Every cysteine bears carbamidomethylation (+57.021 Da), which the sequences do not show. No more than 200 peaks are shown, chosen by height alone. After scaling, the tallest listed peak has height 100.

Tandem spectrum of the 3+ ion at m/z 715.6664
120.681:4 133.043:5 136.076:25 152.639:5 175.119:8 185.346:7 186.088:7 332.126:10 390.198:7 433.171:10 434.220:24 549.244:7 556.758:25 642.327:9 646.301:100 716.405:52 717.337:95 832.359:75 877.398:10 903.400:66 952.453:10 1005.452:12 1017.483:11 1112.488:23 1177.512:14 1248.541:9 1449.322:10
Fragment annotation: y1+ +R at 175.119; y3+ +CV at 434.220; y4+ +D at 549.244; y5+ +P at 646.301; y6+ +A at 717.337; y7+ +D at 832.359; y8+ +A at 903.400; b2+ +QG at 186.088; b3-NH3+ at 332.126; b4-NH3+ at 433.171; b6-H2O+ at 642.327; b7-H2O++ at 390.198; b9-NH3+ at 952.453; b10-NH3+ at 1112.488; Imm-C(cam) at 133.043; Imm-Y at 136.076
Candidates:
#1 QGYTPLHTACLADAPDCVR - 0.90
Modifications: only the fixed ones | Theoretical neutral mass: 2143.9779 Da | Precursor error: -0.3 ppm | Share of listed intensity explained: 75% | Bonds covered: 8 of 18 | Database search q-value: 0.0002 | Order not shown by the fragments: Q1-G2, Y3-L11, C17-V18

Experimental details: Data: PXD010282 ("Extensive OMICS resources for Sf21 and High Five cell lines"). Species listed for the study: Spodoptera frugiperda and Trichoplusia ni. Sample details: strain: High Five; material: cells; extract: tryptic peptides, high pH reversed-phase prefractionated; method: MaxQuant Andromeda peak list, HCD FTMS. Peptides were produced with trypsin as the protease. Fragment m/z values are singly charged equivalents where a charge could be assigned, and as recorded otherwise.